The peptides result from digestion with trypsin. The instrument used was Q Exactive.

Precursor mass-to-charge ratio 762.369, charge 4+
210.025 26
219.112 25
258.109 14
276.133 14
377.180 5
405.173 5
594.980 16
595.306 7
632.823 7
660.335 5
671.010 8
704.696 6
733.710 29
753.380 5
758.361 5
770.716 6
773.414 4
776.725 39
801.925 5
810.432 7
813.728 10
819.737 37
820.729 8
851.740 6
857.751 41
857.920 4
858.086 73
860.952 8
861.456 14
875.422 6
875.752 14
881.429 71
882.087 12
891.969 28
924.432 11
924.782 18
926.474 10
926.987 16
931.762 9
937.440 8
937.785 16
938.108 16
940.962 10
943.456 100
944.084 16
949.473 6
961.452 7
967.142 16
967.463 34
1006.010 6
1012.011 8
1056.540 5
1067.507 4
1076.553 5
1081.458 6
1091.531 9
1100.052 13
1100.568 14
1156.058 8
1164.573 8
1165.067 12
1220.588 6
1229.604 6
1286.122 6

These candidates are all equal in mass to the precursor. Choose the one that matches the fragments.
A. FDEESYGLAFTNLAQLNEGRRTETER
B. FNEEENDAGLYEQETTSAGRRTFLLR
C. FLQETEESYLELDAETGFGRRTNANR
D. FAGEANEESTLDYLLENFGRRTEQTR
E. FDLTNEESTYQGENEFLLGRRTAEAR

FAGEANEESTLDYLLENFGRRTEQTR, choice D.

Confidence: confident
Marked peaks: 219.112 (b2), 258.109 (int(EQ)), 276.133 (b3), 377.180 (a4), 405.173 (b4), 594.980 (y14 3+), 632.823 (y10 2+), 671.010 (y16 3+), 704.696 (y17 3+), 733.710 (y18 3+), 776.725 (y19 3+), 801.925 (y13-NH3 2+), 810.432 (y13 2+), 819.737 (y20 3+), 857.751 (y21 3+), 858.086 (y21 3+ isotope), 881.429 (y22 3+), 891.969 (y14 2+), 924.432 (b24 3+), 940.962 (y15-NH3 2+), 943.456 (y24 3+), 949.473 (y15 2+), 967.142 (y25 3+), 1006.010 (y16 2+), 1056.540 (y17 2+), 1091.531 (y18-NH3 2+), 1100.052 (y18 2+), 1156.058 (y19-NH3 2+), 1164.573 (y19 2+), 1165.067 (y19 2+ isotope), 1220.588 (y20-NH3 2+), 1286.122 (y21 2+)